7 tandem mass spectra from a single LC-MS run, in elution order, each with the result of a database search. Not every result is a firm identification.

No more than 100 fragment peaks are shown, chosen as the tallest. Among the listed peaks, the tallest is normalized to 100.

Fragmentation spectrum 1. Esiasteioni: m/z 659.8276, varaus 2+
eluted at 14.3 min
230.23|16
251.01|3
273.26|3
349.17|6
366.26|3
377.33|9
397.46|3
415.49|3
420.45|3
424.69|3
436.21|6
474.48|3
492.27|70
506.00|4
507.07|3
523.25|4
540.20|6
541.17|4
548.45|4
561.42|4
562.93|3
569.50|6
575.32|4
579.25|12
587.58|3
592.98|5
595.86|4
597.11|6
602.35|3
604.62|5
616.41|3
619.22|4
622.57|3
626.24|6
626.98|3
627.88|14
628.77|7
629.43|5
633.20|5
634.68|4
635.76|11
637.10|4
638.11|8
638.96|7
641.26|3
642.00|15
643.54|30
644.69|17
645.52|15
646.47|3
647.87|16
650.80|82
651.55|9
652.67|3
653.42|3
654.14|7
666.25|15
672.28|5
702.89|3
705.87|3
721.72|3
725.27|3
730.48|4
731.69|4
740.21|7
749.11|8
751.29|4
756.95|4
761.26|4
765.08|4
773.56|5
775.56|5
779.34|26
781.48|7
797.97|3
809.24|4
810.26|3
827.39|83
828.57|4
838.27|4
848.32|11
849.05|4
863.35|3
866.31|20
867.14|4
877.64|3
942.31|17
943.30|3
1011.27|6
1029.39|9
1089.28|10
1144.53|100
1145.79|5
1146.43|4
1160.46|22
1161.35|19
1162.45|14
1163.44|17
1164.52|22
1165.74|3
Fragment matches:
m/z 540.20: y4
m/z 740.21: y6
m/z 827.39: y7
m/z 942.31: y8
m/z 377.33: b1
m/z 492.27: b2
m/z 579.25: b3
m/z 666.25: b4
m/z 779.34: b5
m/z 866.31: b6
m/z 1029.39: b7
m/z 1144.53: b8
m/z 809.24: y7-H2O
m/z 761.26: b5-H2O
m/z 848.32: b6-H2O
m/z 349.17: a1
m/z 650.80: precursor-H2O 2+
m/z 828.57: y7 isotope
m/z 867.14: b6 isotope
m/z 943.30: y8 isotope
Sequences that fit: {"[+229.1629]-FN[+0.9840]SSISYDR": 0.99}

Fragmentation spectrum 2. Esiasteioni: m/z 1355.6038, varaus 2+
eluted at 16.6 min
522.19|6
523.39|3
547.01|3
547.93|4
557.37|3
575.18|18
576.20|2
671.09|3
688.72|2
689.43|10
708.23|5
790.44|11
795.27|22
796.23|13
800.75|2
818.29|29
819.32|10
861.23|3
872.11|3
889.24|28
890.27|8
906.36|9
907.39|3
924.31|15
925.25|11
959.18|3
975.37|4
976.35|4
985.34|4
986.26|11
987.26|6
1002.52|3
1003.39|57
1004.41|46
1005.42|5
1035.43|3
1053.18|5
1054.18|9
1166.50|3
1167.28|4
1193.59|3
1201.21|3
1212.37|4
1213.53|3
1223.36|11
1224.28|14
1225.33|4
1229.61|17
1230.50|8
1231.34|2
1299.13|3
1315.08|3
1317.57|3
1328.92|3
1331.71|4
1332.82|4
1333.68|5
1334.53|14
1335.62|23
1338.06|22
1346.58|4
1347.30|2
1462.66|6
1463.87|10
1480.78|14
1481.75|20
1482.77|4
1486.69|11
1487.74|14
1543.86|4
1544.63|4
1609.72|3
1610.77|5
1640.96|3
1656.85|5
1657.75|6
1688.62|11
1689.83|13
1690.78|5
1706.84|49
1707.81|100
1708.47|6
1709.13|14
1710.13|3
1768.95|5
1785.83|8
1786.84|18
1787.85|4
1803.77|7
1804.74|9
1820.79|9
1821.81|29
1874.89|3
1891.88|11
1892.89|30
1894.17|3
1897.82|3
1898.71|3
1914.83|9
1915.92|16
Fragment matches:
m/z 522.19: y4
m/z 708.23: y6
m/z 795.27: y7
m/z 924.31: y8
m/z 1166.50: y10
m/z 1223.36: y11
m/z 1480.78: y13
m/z 1609.72: y14
m/z 1706.84: y15
m/z 1820.79: y16
m/z 1891.88: y17
m/z 575.18: b3
m/z 689.43: b4
m/z 818.29: b5
m/z 889.24: b6
m/z 1003.39: b7
m/z 1229.61: b9
m/z 1486.69: b11
m/z 1656.85: b13
m/z 1785.83: b14
m/z 1914.83: b15
m/z 906.36: y8-H2O
m/z 1035.43: y9-H2O
m/z 1333.68: y12-H2O
m/z 1334.53: y12-NH3
m/z 1462.66: y13-H2O
m/z 1688.62: y15-H2O
m/z 1803.77: y16-NH3
m/z 557.37: b3-H2O
m/z 985.34: b7-H2O
m/z 986.26: b7-NH3
m/z 1212.37: b9-NH3
m/z 1897.82: b15-NH3
m/z 790.44: a5
m/z 861.23: a6
m/z 975.37: a7
m/z 523.39: y4 isotope
m/z 576.20: b3 isotope
m/z 796.23: y7 isotope
m/z 819.32: b5 isotope
m/z 890.27: b6 isotope
m/z 925.25: y8 isotope
m/z 987.26: b7-NH3 isotope
m/z 1004.41: b7 isotope
m/z 1213.53: b9-NH3 isotope
m/z 1230.50: b9 isotope
m/z 1657.75: b13 isotope
m/z 1804.74: y16-NH3 isotope
m/z 1898.71: b15-NH3 isotope
Sequences that fit: {"[+229.1629]-ESENEANPEEQGLEESGEEFAR via the M+1 peak": 0.95}

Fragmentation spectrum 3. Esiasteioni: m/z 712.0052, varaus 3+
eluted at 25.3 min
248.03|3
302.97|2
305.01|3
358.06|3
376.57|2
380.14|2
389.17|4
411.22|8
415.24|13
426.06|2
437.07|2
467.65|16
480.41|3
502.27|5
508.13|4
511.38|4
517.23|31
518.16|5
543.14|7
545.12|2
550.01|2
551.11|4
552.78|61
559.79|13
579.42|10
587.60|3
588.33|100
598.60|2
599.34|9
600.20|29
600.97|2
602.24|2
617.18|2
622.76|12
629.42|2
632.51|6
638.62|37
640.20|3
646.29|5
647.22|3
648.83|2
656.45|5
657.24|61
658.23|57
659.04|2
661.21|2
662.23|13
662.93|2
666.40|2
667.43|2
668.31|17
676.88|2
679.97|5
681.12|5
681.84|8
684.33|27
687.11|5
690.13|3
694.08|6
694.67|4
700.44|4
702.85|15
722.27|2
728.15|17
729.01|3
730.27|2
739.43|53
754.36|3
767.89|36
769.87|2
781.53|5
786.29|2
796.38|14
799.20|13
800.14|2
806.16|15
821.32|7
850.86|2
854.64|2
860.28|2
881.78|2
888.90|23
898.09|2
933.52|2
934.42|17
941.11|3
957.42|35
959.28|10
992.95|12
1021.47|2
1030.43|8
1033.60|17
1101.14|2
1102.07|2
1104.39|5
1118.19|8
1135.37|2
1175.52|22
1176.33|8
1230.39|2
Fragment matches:
m/z 358.06: y3
m/z 415.24: y4
m/z 543.14: y5
m/z 600.20: y6
m/z 657.24: y7
m/z 728.15: y8
m/z 799.20: y9
m/z 959.28: y10
m/z 1030.43: y11
m/z 821.32: b6
m/z 934.42: b7
m/z 467.65: b7 2+
m/z 1033.60: b8
m/z 517.23: b8 2+
m/z 1104.39: b9
m/z 552.78: b9 2+
m/z 1175.52: b10
m/z 588.33: b10 2+
m/z 668.31: b11 2+
m/z 739.43: b13 2+
m/z 767.89: b14 2+
m/z 796.38: b15 2+
m/z 888.90: b17 2+
m/z 957.42: b18 2+
m/z 992.95: b19 2+
m/z 640.20: y7-NH3
m/z 579.42: b10-H2O 2+
m/z 729.01: y8 isotope
m/z 800.14: y9 isotope
m/z 1176.33: b10 isotope
Sequences that fit: {"[+229.1629]-DGGQYALVAAC[+57.0215]AAGGQGHAM": 0.99}
Peptide ends: one end was not made by the enzyme

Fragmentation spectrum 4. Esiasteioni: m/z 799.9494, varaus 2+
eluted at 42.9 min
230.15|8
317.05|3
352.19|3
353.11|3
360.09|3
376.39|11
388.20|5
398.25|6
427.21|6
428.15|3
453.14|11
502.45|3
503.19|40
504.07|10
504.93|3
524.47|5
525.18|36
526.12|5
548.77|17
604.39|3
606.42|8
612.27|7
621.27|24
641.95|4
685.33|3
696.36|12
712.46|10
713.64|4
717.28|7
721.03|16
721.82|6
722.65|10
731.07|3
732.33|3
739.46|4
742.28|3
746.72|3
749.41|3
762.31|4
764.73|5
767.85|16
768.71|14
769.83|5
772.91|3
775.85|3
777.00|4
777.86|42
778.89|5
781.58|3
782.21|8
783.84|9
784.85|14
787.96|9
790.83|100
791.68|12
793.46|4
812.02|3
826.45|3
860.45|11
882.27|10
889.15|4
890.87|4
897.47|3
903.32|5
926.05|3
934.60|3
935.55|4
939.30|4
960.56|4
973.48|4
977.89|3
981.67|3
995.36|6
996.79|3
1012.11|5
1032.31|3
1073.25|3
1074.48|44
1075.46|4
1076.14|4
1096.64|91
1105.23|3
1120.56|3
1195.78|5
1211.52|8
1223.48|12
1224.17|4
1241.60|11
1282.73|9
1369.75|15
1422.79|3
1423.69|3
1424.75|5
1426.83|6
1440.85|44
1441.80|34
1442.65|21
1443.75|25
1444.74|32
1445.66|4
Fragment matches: no assignments
Sequences that fit: not identified

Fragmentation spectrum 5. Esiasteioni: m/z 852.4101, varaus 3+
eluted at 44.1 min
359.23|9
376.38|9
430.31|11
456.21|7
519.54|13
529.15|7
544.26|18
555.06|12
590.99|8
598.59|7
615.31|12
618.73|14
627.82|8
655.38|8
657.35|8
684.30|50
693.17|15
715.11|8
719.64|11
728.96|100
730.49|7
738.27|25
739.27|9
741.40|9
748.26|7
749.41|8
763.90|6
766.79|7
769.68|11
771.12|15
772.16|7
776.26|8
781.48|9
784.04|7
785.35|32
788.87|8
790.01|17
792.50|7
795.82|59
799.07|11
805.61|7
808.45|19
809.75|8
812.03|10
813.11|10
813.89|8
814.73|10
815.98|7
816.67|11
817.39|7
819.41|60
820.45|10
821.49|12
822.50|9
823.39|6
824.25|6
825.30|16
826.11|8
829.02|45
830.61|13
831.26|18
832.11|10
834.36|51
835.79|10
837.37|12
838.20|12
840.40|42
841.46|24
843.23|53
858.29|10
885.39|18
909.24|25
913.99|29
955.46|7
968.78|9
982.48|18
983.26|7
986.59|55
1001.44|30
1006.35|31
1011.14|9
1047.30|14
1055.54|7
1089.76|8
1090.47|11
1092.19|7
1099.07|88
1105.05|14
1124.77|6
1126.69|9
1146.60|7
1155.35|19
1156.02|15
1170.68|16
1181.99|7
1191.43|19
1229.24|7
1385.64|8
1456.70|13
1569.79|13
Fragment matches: no assignments
Sequences that fit: unassigned

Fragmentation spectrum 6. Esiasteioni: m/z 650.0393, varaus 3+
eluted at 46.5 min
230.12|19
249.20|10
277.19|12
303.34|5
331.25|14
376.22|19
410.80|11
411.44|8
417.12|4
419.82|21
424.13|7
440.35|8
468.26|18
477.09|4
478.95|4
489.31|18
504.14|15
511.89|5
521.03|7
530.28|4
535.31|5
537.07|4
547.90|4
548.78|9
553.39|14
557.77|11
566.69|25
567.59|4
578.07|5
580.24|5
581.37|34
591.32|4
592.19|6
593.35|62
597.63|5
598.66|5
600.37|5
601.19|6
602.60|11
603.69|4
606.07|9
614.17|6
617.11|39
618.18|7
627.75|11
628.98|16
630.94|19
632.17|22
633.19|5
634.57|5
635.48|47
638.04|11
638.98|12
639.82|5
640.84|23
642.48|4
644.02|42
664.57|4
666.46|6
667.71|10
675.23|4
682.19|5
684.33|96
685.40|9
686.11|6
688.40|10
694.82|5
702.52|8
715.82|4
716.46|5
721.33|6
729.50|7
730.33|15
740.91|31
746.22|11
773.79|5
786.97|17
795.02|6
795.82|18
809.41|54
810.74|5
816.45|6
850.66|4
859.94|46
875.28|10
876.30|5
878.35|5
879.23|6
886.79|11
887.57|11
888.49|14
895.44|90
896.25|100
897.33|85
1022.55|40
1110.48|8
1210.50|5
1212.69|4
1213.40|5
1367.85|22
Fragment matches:
m/z 376.22: y1
m/z 489.31: y2
m/z 688.40: y5
m/z 816.45: y6
m/z 1367.85: y11
m/z 684.33: y11 2+
m/z 740.91: y12 2+
m/z 809.41: y13 2+
m/z 331.25: b1
m/z 468.26: b2
m/z 581.37: b3
m/z 566.69: b8 2+
m/z 630.94: b9 2+
m/z 666.46: b10 2+
m/z 694.82: b11 2+
m/z 730.33: b12 2+
m/z 786.97: b13 2+
m/z 600.37: y4-NH3
m/z 557.77: b8-H2O 2+
m/z 440.35: a2
m/z 553.39: a3
m/z 644.02: precursor-H2O 3+
Sequences that fit: {"[+229.1629]-THLPGFVEQAGALK[+229.1629] and a sodium ion in place of a proton (+21.982 Da), position not fixed by the fragments": 0.90}

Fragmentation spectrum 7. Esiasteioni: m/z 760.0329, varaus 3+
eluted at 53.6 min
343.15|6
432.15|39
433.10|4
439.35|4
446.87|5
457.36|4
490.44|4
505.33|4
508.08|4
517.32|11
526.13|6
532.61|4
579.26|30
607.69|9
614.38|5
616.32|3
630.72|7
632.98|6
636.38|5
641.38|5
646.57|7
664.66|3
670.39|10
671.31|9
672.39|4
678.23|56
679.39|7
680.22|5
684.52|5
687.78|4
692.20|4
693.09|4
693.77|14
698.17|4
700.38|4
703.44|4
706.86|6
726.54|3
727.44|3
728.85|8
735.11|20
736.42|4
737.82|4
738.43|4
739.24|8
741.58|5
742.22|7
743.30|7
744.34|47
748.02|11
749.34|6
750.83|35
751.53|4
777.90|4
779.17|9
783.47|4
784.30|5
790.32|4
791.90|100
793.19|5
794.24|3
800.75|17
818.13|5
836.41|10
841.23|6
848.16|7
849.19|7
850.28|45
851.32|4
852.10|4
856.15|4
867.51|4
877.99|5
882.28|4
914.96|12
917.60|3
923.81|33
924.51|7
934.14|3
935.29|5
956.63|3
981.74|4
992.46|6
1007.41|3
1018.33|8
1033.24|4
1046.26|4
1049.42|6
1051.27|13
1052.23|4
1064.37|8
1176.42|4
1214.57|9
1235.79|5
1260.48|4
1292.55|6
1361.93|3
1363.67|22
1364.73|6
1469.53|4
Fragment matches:
m/z 432.15: y3
m/z 678.23: y5
m/z 1007.41: y8
m/z 1064.37: y9
m/z 614.38: y10 2+
m/z 750.83: y13 2+
m/z 1214.57: b8
m/z 607.69: b8 2+
m/z 744.34: b11 2+
m/z 800.75: b12 2+
m/z 923.81: b14 2+
m/z 791.90: b12-H2O 2+
m/z 914.96: b14-H2O 2+
m/z 579.26: b2 or y4
m/z 693.77: b10 2+ or y12 2+
m/z 850.28: y15 2+ or b13 2+
m/z 433.10: y3 isotope
m/z 679.39: y5 isotope
Sequences that fit: {"[+229.1629]-WYTVNSAYGDTIVM[+15.9949]PC[+57.0215]R": 0.99}
Peptide ends: one end was not made by the enzyme

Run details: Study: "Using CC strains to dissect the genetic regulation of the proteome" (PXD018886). The sample analysed here came from Mus musculus. Liver proteomes from male and female mice of 58 Collaborative Cross inbred strains were profiled to study genetic and sex regulation of protein abundance and map protein QTLs. Samples were multiplexed in twelve TMT11plex sets with a pooled reference channel, each fractionated before LC-MS/MS. Liver lysed in urea/EPPS, reduced, alkylated, Lys-C/trypsin digested, TMT11plex labelled with pooled reference channel, basic pH reversed-phase fractionation (12 of 24 fractions), nanoLC on Accucore C18, Orbitrap Fusion Lumos SPS-MS3. Sample details: material: liver; strain: Collaborative Cross inbred strains (mixed); mixed: 10 Collaborative Cross mice of both sexes plus pooled reference channel. Protein cleavage by trypsin. Instrument used: Orbitrap Fusion Lumos. Fragmentation used: CID. MS2 resolution: low (0.5 m/z tolerance).